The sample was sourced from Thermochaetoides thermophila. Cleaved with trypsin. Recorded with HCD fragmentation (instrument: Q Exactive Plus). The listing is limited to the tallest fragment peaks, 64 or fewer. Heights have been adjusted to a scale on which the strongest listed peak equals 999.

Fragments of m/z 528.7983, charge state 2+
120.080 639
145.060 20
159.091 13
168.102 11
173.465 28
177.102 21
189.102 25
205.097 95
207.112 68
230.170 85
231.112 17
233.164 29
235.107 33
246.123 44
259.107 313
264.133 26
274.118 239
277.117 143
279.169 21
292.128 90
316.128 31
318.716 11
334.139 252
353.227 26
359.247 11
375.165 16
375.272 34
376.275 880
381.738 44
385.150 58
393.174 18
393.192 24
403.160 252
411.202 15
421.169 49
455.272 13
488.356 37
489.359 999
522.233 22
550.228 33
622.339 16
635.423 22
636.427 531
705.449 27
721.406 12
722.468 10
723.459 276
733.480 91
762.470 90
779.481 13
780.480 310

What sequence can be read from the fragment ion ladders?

Precursor m/z 528.7983 at 2+ works out to 1055.582 Da neutral mass.

The y ladder begins at 19.018 (water plus a proton) and is read from the C-terminus:
y1 376.275: +357.257 = K(+229.16)
y2 489.359: +113.084 = L/I
y3 636.427: +147.068 = F
y4 723.459: +87.032 = S
y5 780.480: +57.021 = G
From the final y ion to the full peptide (MH+): 276.11 = maybe E + F; order not shown

b series, reading in from the N-terminus, initial value a proton (1.007):
b2 277.117: +276.110 = maybe E + F; order not shown
b3 334.139: +57.022 = G
b4 421.169: +87.030 = S
Gap between the last b ion and the whole peptide (MH+, less water): 617.41 = an unread stretch

Result: [276.110 Da]GSFLK(+229.16), incomplete where a mass is shown. Each L may be isoleucine.

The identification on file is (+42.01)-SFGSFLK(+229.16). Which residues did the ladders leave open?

The gap of 276.110 is (+42.01)-SF, calculated 276.111.
Total: 1055.585 Da calculated, 1055.582 Da from the precursor.

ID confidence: confident
Identified fragments: Imm-F at 120.080 | internal GS at 145.060 | internal FG-CO at 177.102 | internal FG at 205.097 | internal SF-CO at 207.112 | tag ion at 230.170 | internal SF at 235.107 | b2-H2O at 259.107 | internal FGS-H2O at 274.118 | b2 at 277.117 | internal FGS at 292.128 | b3-H2O at 316.128 | b3 at 334.139 | y4-H2O²⁺ at 353.227 | y1-NH3 at 359.247 | y1 at 376.275 | y5-H2O²⁺ at 381.738 | a4 at 393.174 | b4-H2O at 403.160 | b4 at 421.169 | y6-H2O²⁺ at 455.272 | y2 at 489.359 | b5-H2O at 550.228 | y3 at 636.427 | y4-H2O at 705.449 | y4 at 723.459 | y5-H2O at 762.470 | y5 at 780.480